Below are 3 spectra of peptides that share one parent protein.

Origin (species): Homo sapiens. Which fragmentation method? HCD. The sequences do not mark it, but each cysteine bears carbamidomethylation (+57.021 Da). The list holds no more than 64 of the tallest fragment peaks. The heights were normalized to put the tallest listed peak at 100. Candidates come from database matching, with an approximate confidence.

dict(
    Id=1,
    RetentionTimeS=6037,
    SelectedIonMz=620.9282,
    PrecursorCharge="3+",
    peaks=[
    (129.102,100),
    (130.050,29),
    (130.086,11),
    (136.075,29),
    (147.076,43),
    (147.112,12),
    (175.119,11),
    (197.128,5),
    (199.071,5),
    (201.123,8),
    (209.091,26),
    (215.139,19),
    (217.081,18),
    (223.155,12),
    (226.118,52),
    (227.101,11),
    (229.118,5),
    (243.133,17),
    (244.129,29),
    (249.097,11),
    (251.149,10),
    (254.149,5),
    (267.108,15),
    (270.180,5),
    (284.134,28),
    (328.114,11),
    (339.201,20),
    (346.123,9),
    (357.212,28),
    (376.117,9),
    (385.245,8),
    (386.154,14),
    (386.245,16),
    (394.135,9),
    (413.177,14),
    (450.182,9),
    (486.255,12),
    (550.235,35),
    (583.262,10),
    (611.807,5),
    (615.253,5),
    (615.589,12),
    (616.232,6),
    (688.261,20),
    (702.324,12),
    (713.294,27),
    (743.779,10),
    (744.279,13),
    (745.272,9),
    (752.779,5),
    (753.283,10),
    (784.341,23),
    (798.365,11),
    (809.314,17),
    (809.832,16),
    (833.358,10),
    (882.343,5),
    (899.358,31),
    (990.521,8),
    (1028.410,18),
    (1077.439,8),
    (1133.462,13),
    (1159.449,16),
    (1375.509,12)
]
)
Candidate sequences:
1. DKLESEMEDAYHEHQ (confidence 99%)
Assignments:
y1-NH3	130.050
immonium Y	136.075
y1	147.076
internal-ES-H2O	199.071
internal-LE-CO	215.139
internal-ES	217.081
b2-H2O	226.118
b2-NH3	227.101
internal-LE	243.133
b2	244.129
y2-NH3	267.108
y2	284.134
internal-ESE-H2O	328.114
b3-H2O	339.201
internal-ESE	346.123
b3	357.212
internal-MED	376.117
y3	413.177
y7^2	450.182
b4	486.255
y4	550.235
precursor-NH3^3	615.253
y11^2	688.261
b6	702.324
y5	713.294
y12-H2O^2	743.779
y12-NH3^2	744.279
y12^2	752.779
y6	784.341
y13^2	809.314
b7	833.358
y7-NH3	882.343
y7	899.358
y8	1028.410
b9	1077.439
y9	1159.449
y11	1375.509

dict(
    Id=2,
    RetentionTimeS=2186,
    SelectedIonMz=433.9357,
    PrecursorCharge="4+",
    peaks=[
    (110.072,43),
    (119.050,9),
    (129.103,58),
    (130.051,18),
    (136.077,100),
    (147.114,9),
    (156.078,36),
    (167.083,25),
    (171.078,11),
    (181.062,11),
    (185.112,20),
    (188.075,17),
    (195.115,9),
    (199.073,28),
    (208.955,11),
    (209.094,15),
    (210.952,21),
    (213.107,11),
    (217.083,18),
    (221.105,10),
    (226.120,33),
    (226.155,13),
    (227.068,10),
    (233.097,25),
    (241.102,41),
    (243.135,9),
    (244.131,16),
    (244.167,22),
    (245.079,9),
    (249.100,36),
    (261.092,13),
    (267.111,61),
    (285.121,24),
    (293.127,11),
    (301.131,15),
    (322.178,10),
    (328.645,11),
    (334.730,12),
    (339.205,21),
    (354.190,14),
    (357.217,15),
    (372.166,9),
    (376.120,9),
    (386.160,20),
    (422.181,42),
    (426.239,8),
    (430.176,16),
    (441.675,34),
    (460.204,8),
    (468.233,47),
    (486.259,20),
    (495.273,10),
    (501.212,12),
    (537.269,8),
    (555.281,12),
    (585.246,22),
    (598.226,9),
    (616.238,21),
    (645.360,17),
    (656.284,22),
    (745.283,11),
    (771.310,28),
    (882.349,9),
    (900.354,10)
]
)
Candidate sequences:
1. DKLESEMEDAYHEH (confidence 99%)
Assignments:
immonium H	110.072
immonium Y	136.077
y1	156.078
internal-ES-H2O	199.073
internal-ES	217.083
b2-H2O	226.120
internal-ED-H2O	227.068
internal-EM-CO	233.097
internal-LE	243.135
b2	244.131
internal-ED	245.079
internal-EM	261.092
y2-H2O	267.111
y2	285.121
y4^2	293.127
internal-YH	301.131
y5^2	328.645
b3-H2O	339.205
b3	357.217
internal-AYH	372.166
internal-MED	376.120
y6^2	386.160
y3	422.181
internal-YHE	430.176
y7-H2O^2	441.675
b4	486.259
internal-AYHE	501.212
b5-H2O	555.281
y4	585.246
y5	656.284
y6	771.310
y7-H2O	882.349
y7	900.354

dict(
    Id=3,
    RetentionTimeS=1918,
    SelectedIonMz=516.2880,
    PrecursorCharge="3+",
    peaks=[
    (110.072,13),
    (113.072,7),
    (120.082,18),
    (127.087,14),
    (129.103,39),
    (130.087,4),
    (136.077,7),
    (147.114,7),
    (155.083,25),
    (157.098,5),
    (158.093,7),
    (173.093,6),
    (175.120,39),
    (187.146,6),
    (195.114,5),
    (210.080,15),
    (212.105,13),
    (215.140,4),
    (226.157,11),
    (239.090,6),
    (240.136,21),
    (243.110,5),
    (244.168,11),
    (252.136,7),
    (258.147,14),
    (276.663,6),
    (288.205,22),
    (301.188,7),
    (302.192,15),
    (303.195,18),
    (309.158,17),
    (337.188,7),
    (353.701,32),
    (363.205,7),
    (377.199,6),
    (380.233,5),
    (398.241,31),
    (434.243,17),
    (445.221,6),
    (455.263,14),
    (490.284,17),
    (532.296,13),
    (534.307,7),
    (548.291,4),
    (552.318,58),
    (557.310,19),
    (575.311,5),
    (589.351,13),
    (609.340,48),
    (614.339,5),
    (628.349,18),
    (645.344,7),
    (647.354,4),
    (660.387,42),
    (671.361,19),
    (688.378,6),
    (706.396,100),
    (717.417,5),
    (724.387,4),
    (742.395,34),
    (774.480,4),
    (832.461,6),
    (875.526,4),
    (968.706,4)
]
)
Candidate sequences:
1. GGPPPPPAAVPGPGPGPK (confidence 99%)
Assignments:
internal-GP-CO	127.087
y1-H2O	129.103
y1-NH3	130.087
y1	147.114
internal-GP	155.083
internal-PP	195.114
b3	212.105
y2-H2O	226.157
internal-PAA	240.136
y2	244.168
internal-GPP	252.136
y6^2	276.663
y3	301.188
b4	309.158
internal-PPAA	337.188
y8^2	353.701
internal-PPPA	363.205
y4-H2O	380.233
y4	398.241
internal-PPPAA	434.243
y5	455.263
y6	552.318
internal-PPPPPA	557.310
y7	609.340
b8	671.361
y8	706.396
b9-H2O	724.387
b9	742.395

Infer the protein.
Splicing factor, proline- and glutamine-rich (SFPQ, P23246).

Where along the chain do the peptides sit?
GGPPPPPAAVPGPGPGPK (182-199), DKLESEMEDAYHEH (517-530), DKLESEMEDAYHEHQ (517-531).

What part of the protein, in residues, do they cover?
Coverage 5% (33/707 residues).